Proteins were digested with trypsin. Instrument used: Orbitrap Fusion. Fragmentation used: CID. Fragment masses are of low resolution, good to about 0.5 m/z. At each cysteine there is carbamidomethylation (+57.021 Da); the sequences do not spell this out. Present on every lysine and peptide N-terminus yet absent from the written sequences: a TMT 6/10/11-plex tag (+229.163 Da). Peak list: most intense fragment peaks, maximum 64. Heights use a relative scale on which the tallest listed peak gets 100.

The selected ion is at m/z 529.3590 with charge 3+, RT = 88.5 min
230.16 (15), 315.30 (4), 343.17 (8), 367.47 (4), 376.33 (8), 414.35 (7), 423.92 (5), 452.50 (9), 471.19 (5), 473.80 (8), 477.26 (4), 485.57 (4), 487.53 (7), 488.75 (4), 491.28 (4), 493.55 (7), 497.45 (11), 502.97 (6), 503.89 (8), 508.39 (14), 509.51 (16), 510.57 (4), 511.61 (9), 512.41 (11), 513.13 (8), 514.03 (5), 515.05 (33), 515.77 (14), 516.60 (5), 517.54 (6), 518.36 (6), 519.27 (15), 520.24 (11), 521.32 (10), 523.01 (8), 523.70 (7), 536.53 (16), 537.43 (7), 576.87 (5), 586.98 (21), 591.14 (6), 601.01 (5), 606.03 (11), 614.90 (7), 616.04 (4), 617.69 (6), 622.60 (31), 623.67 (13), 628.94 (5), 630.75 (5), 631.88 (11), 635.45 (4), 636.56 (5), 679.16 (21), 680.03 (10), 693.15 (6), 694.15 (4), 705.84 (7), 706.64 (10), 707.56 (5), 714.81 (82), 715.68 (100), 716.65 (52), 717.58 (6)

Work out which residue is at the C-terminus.
Lysine (K).

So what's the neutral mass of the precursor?
From (m/z − 1.00728) × 3 we get 1585.055 Da.

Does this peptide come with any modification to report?
No.

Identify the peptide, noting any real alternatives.
LATPAGLKK (near certain)

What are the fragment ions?
343.17 is b1, 376.33 is y1, 414.35 is b2, 452.50 is y4++, 515.05 is b3, 536.53 is y6++, 586.98 is y7++, 606.03 is b8++, 622.60 is y8++

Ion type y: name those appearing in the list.
y1, y4, y6, y7 and y8.